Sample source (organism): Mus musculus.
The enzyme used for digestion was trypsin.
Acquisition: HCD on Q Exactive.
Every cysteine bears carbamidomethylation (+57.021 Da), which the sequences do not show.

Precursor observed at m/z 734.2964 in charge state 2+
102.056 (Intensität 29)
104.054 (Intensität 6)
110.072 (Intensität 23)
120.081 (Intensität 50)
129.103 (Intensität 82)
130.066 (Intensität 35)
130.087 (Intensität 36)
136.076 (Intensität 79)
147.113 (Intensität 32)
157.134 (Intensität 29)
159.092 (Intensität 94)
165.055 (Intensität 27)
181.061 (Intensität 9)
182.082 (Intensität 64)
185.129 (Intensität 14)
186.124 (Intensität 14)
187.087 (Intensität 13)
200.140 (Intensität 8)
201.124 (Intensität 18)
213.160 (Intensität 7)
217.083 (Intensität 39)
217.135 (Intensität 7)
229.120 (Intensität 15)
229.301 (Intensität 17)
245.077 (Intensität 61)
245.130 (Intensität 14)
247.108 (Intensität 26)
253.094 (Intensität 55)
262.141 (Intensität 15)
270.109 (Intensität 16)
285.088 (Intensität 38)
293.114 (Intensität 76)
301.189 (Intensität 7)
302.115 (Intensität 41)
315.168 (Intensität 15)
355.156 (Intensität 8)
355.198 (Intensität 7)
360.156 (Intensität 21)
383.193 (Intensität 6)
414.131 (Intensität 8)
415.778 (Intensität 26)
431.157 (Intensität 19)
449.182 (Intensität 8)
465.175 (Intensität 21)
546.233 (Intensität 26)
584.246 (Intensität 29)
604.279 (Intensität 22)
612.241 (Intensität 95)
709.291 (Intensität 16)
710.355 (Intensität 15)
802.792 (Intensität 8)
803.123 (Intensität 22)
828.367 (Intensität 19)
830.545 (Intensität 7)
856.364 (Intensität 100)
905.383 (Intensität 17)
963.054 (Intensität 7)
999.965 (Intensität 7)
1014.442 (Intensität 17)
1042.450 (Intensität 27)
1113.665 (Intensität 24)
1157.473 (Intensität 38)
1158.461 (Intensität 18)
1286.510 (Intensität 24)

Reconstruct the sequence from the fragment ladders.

The precursor has m/z 734.2964 and charge 2+, which gives a neutral mass of 1466.578 Da.

In the b series, reading runs from the N-terminus and begins at a proton (1.007):
b2 253.094: +252.087 = possibly D + H (order not shown)
b4 465.175: +212.081 = possibly D + P (order not shown)
b5 612.241: +147.066 = F
b6 709.291: +97.050 = P
b7 856.364: +147.073 = F
b8 1042.450: +186.086 = W
b9 1157.473: +115.023 = D
b10 1286.510: +129.037 = E
From: last b ion; to: whole peptide (MH+ - H2O); difference: 163.06 = Y

That gives [252.087 Da][212.081 Da]FPFWDEY; these steps do not settle the rest.

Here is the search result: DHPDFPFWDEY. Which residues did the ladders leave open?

Gap 252.087 -> DH (252.086)
Gap 212.081 -> PD (212.080)
Its calculated mass is 1466.578 Da, and the precursor gives 1466.578.

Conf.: 99%
Assignments:
| m/z | ion |
|---|---|
| 102.056 | imm(E) |
| 110.072 | imm(H) |
| 120.081 | imm(F) |
| 136.076 | imm(Y) |
| 159.092 | imm(W) |
| 182.082 | y1 |
| 217.083 | int(DE-CO) |
| 217.135 | int(FP-CO) |
| 245.077 | int(DE) |
| 245.130 | int(FP) |
| 253.094 | b2 |
| 293.114 | y2-H2O |
| 302.115 | int(WD) |
| 355.156 | b6++ |
| 360.156 | int(PDF) |
| 431.157 | int(WDE) |
| 449.182 | int(FWD) |
| 465.175 | b4 |
| 546.233 | int(PFWD) |
| 584.246 | a5 |
| 604.279 | int(PDFPF) |
| 612.241 | b5 |
| 709.291 | b6 |
| 828.367 | a7 |
| 856.364 | b7 |
| 1042.450 | b8 |
| 1157.473 | b9 |
| 1286.510 | b10 |